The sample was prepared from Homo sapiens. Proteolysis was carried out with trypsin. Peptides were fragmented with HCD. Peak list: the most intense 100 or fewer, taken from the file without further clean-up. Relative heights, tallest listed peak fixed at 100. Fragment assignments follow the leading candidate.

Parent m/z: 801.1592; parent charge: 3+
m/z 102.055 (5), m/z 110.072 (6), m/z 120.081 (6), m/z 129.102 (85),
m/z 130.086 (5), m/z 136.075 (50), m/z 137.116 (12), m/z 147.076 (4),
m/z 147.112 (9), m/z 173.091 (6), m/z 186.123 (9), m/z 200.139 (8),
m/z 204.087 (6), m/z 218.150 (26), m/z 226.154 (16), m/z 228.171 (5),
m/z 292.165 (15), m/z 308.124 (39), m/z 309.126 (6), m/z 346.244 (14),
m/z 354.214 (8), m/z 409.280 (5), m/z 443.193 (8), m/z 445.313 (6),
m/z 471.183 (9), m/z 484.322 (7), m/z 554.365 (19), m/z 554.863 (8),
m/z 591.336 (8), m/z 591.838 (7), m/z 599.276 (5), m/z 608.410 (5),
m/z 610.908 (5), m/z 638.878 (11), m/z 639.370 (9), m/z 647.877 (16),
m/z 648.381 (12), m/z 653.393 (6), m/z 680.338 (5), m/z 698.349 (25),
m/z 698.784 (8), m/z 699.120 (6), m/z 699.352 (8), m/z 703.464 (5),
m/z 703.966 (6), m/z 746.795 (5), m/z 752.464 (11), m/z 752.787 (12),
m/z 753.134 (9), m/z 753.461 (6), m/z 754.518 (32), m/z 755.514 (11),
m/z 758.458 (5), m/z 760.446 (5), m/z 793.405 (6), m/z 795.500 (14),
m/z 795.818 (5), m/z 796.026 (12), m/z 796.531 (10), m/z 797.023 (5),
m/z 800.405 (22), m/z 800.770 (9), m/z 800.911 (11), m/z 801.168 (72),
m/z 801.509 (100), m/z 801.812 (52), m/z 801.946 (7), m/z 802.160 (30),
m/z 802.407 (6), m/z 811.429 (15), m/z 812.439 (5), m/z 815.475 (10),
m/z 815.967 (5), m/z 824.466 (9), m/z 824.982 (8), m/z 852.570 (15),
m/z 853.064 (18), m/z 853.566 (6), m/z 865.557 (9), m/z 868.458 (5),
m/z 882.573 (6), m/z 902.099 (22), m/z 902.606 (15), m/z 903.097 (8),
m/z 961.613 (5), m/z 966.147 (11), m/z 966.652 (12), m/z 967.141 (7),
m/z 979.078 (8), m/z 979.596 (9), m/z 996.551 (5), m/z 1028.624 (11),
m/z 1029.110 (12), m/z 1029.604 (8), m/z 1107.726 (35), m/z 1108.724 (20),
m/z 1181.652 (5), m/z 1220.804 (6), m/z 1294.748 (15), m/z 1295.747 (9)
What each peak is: {"147.112": "y1", "218.150": "y2", "346.244": "y3", "445.313": "y4", "754.518": "y7", "882.573": "y8", "1107.726": "y10", "554.365": "y10^2+", "1220.804": "y11", "610.908": "y11^2+", "703.464": "y13^2+", "796.026": "y15^2+", "852.570": "y16^2+", "902.099": "y17^2+", "966.147": "y18^2+", "698.784": "y19^3+", "308.124": "b3", "471.183": "b4", "599.276": "b5", "698.349": "b6", "811.429": "b7", "868.458": "b8", "996.551": "b9", "1181.652": "b11", "591.336": "b11^2+", "1294.748": "b12", "647.877": "b12^2+", "760.446": "b14^2+", "979.078": "b18^2+", "1028.624": "b19^2+", "129.102": "y1-H2O", "130.086": "y1-NH3", "200.139": "y2-H2O", "865.557": "y8-NH3", "680.338": "b6-H2O", "638.878": "b12-H2O^2+", "639.370": "b12-NH3^2+", "815.475": "b15-H2O^2+", "443.193": "a4", "186.123": "GK internal", "226.154": "PK internal", "228.171": "KV internal", "292.165": "YK internal", "354.214": "PKQ internal", "409.280": "PVIV internal", "608.410": "PVIVKA internal", "136.075": "immonium Y", "309.126": "b3 iso1", "554.863": "y10^2+ iso1", "591.838": "b11^2+ iso1", "648.381": "b12^2+ iso1", "699.120": "y19^3+ iso1", "699.352": "b6 iso1", "703.966": "y13^2+ iso1", "796.531": "y15^2+ iso1", "812.439": "b7 iso1", "853.064": "y16^2+ iso1", "853.566": "y16^2+ iso2", "902.606": "y17^2+ iso1", "966.652": "y18^2+ iso1", "1108.724": "y10 iso1", "1295.747": "b12 iso1"}
Candidates, best first:
1. SGYYKVLGKGKLPKQPVIVKAK, 99%
Mods: none
Calculated monoisotopic mass: 2400.4621 Da
Precursor error: -2.6 ppm
Intensity explained: 61%
Bond coverage: 15 of 21
Protein match: Large ribosomal subunit protein uL15 (RPL27A, P46776)
Species: Homo sapiens
Residues whose order the peaks leave open: S1-Y3, G10-K11, P13-K14, P16-I18